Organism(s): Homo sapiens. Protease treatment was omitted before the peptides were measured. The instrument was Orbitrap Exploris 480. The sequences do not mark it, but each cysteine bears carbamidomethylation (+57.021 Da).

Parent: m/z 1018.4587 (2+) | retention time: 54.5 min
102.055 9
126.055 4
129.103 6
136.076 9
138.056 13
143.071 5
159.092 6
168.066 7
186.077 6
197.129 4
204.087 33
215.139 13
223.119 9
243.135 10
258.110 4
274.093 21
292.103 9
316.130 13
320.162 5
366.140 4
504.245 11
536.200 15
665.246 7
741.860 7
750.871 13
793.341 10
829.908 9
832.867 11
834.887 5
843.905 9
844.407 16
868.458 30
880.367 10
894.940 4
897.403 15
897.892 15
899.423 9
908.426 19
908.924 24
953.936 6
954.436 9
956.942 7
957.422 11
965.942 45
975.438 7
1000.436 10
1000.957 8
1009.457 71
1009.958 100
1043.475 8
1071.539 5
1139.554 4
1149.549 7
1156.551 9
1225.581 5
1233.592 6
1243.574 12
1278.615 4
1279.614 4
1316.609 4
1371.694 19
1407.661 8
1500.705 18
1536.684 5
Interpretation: ELEQEEERLSKEWEDS (confidence 99%)
Formula: C85H130N22O36 | Calculated mass: 2034.9018 Da | Explained intensity: 71% | Protein's organism: Homo sapiens | Observed mass: 2034.903 Da
Ion assignments: 102.055 = a1 | 159.092 = W immonium | 215.139 = a2 | 243.135 = b2 | 258.110 = EQ internal | 316.130 = EW internal | 536.200 = y4 | 665.246 = y5 | 741.860 = b12-H2O++ | 750.871 = b12++ | 793.341 = y6 | 832.867 = y13++ | 834.887 = b13-H2O++ | 843.905 = b13++ | 844.407 = b13++ 13C | 880.367 = y7 | 897.403 = y14++ | 899.423 = b14-H2O++ | 908.426 = b14++ | 908.924 = b14++ 13C | 953.936 = y15++ | 954.436 = y15++ 13C | 956.942 = b15-H2O++ | 957.422 = b15-NH3++ | 965.942 = b15++ | 975.438 = y8-H2O | 1009.457 = parent-H2O++ | 1009.958 = parent-NH3++ | 1043.475 = b8 | 1149.549 = y9 | 1156.551 = b9 | 1225.581 = b10-H2O | 1243.574 = b10 | 1278.615 = y10 | 1279.614 = y10 13C | 1371.694 = b11 | 1407.661 = y11 | 1500.705 = b12 | 1536.684 = y12